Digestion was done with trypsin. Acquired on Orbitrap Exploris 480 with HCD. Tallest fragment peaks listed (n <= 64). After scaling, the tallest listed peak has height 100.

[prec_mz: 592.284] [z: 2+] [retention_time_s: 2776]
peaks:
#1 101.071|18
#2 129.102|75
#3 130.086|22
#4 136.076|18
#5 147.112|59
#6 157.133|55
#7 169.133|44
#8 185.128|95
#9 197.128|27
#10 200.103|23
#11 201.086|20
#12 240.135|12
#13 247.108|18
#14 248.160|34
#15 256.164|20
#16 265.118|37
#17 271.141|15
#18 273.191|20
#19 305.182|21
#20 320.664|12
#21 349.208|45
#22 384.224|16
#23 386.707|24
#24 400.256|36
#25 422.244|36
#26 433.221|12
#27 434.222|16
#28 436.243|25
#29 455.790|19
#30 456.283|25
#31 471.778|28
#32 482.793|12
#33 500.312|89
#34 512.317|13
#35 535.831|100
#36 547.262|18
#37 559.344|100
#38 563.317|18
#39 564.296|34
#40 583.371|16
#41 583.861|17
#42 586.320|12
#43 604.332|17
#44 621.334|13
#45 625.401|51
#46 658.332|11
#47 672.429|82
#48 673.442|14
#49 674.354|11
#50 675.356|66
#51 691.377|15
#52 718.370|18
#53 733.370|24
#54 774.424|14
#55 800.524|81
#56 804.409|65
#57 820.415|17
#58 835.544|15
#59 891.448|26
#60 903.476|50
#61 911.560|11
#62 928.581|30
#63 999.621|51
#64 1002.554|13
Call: EYAEQYPGVK
Estimated probability: 0.90
PTMs: none
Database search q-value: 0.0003
Observed mass: 1182.553 Da
Residues the ladder does not order: E1-Y2, P7-V9
Assigned peaks: 101.071 [Q immonium]; 129.102 [y1-H2O]; 130.086 [y1-NH3]; 136.076 [Y immonium]; 147.112 [y1]; 265.118 [a2]; 400.256 [y4]; 563.317 [y5]; 674.354 [y6-NH3]; 691.377 [y6]; 820.415 [y7]; 891.448 [y8]
Likely co-fragmented peptide: LAAQKLPITTK [z=2] - 185.128 [b2]; 248.160 [y2]; 256.164 [b3]; 349.208 [y3]; 384.224 [b4]; 512.317 [b5]; 559.344 [y5]; 625.401 [b6]; 672.429 [y6]; 800.524 [y7]; 928.581 [y8]; 999.621 [y9]